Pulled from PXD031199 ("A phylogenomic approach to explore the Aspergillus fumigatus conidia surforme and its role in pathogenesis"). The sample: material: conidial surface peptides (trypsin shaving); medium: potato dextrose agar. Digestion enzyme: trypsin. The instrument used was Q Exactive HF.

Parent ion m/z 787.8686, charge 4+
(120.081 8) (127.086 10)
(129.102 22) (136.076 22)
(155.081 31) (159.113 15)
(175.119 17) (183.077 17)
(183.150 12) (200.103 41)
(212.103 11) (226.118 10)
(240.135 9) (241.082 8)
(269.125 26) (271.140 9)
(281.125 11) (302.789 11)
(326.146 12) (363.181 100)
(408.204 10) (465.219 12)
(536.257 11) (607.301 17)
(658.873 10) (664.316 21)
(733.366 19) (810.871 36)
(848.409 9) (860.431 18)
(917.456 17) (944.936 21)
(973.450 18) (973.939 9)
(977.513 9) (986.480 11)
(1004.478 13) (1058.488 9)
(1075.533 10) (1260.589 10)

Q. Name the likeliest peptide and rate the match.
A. AQAGAHAGPVGSAQGPGNPGFGEERDLAADMGR (confidence 98%)

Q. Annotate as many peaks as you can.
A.
175.119	y1
363.181	y3
733.366	y7
810.871	y15²⁺
944.936	y18²⁺
973.450	y19²⁺
200.103	b2
271.140	b3
536.257	b6
607.301	b7
664.316	b8
860.431	b10
917.456	b11
1004.478	b12
1075.533	b13
183.077	b2-NH3
986.480	b12-H2O
1058.488	b13-NH3
127.086	GP-CO internal
155.081	GP internal
212.103	NP internal
226.118	AGP internal
269.125	PGN internal
326.146	GPGN internal
120.081	Imm-F

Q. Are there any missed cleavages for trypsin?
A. 1, C-terminal to R25.

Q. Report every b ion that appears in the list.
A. b2, b3, b6, b7, b8, b10, b11, b12 and b13.

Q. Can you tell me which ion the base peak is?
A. m/z 363.181 represents y3, namely the last 3 residues (MGR), charge 1+.

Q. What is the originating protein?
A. Uncharacterized protein (Aud_001448, A0A8E0UXN9, Aspergillus udagawae), residues 107 to 139 (shared; other genes: 4).